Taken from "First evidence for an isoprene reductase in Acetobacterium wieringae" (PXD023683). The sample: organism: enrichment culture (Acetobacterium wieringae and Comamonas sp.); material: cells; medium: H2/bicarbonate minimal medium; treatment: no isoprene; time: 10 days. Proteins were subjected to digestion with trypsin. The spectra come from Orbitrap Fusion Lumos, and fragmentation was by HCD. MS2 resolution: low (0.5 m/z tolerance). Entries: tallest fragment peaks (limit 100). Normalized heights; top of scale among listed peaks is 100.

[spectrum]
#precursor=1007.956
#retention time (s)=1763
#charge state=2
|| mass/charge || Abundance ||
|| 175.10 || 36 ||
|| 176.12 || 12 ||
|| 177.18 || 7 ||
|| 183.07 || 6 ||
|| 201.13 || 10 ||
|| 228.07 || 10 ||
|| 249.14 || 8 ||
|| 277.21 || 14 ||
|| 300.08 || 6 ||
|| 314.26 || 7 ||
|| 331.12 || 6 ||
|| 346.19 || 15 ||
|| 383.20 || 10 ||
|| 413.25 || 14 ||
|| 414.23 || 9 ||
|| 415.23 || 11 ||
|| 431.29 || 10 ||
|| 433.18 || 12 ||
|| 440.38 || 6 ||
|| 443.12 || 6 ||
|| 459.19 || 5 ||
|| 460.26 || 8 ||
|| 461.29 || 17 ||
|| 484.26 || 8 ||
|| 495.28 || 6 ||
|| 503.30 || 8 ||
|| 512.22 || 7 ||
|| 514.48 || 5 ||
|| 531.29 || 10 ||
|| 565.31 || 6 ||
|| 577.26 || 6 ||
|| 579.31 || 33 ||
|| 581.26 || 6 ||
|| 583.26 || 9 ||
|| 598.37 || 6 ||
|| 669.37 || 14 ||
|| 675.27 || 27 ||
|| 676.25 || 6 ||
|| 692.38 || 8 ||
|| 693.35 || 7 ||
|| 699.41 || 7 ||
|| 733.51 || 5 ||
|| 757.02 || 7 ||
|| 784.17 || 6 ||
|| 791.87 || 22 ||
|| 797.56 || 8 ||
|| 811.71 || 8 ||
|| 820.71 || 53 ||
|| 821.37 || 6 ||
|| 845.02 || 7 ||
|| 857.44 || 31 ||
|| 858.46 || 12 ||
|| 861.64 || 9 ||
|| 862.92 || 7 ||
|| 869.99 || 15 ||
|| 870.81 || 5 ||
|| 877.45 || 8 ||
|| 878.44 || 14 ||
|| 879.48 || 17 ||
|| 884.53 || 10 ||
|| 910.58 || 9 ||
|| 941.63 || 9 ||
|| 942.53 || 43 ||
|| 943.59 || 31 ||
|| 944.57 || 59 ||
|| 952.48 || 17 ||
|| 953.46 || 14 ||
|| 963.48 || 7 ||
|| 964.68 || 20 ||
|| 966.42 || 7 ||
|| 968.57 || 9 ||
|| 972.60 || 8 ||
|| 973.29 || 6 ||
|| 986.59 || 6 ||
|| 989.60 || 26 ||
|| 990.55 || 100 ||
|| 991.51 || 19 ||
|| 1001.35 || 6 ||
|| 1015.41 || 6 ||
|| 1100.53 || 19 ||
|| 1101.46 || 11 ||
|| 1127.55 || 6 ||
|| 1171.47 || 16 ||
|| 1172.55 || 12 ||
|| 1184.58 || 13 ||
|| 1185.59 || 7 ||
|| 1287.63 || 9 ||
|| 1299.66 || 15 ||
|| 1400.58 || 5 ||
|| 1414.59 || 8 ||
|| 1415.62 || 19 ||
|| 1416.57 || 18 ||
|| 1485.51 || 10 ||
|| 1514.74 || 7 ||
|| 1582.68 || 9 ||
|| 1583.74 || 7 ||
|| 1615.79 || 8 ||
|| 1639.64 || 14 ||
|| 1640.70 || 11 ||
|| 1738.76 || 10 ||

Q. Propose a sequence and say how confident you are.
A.
- IYVGPADDGGWSQAHDNGR, almost certain

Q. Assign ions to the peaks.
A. y16++ = 820.71 | y18-H2O++ = 942.53 | y1 = 175.10 | y15++ = 791.87 | y4 = 461.29 | y3 = 346.19 | y12 = 1299.66 | y17++ = 869.99 | y16 = 1639.64 | b2 = 277.21 | y6 = 669.37 | y11 = 1184.58 | b4 = 433.18 | b4-H2O = 415.23 | y16 isotope = 1640.70 | y8 = 884.53 | y14 = 1485.51 | y17 = 1738.76 | y15 = 1582.68 | b6-H2O = 583.26 | a2 = 249.14 | y13 = 1414.59 | b5-H2O = 512.22 | y15 isotope = 1583.74 | y11 isotope = 1185.59 | y5-NH3 = 581.26 | y4-H2O = 443.12 | y5 = 598.37 | y10 = 1127.55 | b14-NH3 = 1400.58

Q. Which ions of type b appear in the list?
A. b2 and b4.